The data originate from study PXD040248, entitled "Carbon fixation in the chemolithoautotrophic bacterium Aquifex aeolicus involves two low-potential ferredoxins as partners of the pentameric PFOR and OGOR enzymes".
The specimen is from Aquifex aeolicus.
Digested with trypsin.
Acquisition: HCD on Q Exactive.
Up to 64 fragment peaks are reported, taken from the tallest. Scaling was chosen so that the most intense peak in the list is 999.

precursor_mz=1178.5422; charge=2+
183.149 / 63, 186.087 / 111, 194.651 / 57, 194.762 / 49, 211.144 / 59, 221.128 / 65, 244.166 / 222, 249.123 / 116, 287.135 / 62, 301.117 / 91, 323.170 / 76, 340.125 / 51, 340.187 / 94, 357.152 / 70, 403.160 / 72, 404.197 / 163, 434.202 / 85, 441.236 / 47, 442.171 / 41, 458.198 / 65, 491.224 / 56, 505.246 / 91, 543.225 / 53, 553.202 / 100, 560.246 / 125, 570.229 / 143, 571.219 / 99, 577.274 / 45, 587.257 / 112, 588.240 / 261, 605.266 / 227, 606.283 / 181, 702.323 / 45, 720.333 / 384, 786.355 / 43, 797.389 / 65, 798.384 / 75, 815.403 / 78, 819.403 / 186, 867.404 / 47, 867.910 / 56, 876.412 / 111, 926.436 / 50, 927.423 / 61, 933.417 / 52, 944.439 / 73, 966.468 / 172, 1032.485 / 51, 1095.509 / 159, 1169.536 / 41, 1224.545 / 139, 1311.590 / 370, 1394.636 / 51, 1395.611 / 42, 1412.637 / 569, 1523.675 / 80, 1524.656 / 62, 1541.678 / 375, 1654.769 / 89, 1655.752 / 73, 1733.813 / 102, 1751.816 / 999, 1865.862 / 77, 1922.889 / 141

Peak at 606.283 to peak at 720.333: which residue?
The spacing of 114.050 matches asparagine (N), whose residue mass is 114.043.

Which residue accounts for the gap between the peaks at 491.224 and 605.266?
The step is 114.042; asparagine (N) has residue mass 114.043 and matches it.

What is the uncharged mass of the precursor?
Neutral mass: 2355.070 Da; formula: (m/z − 1.00728) × 2.

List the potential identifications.
FTGQGNPLETSEEFVNTTC[Carbamidomethyl]PK
Match confidence: high, 99%

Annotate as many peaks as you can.
| m/z | ion |
|---|---|
| 183.149 | int(PL-CO) |
| 186.087 | int(GQ) |
| 211.144 | int(PL) |
| 221.128 | a(2) |
| 244.166 | y(2) |
| 249.123 | b(2) |
| 287.135 | int(TGQ) |
| 340.187 | int(PLE) |
| 357.152 | int(GQGN) |
| 404.197 | y(3) |
| 434.202 | b(4) |
| 441.236 | int(PLET) |
| 491.224 | b(5) |
| 505.246 | y(4) |
| 577.274 | a(6) |
| 587.257 | b(6)-H2O |
| 588.240 | b(6)-NH3 |
| 605.266 | b(6) |
| 606.283 | y(5) |
| 702.323 | b(7) |
| 720.333 | y(6) |
| 797.389 | b(8)-H2O |
| 798.384 | b(8)-NH3 |
| 815.403 | b(8) |
| 819.403 | y(7) |
| 867.404 | y(15)-H2O++ |
| 867.910 | y(15)-NH3++ |
| 876.412 | y(15)++ |
| 926.436 | b(9)-H2O |
| 927.423 | b(9)-NH3 |
| 944.439 | b(9) |
| 966.468 | y(8) |
| 1095.509 | y(9) |
| 1169.536 | precursor-H2O++ |
| 1224.545 | y(10) |
| 1311.590 | y(11) |
| 1394.636 | y(12)-H2O |
| 1395.611 | y(12)-NH3 |
| 1412.637 | y(12) |
| 1523.675 | y(13)-H2O |
| 1524.656 | y(13)-NH3 |
| 1541.678 | y(13) |
| 1654.769 | y(14) |
| 1733.813 | y(15)-H2O |
| 1751.816 | y(15) |
| 1865.862 | y(16) |
| 1922.889 | y(17) |

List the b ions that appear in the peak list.
b2, b4, b5, b6, b7, b8 and b9.

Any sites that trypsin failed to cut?
No, none.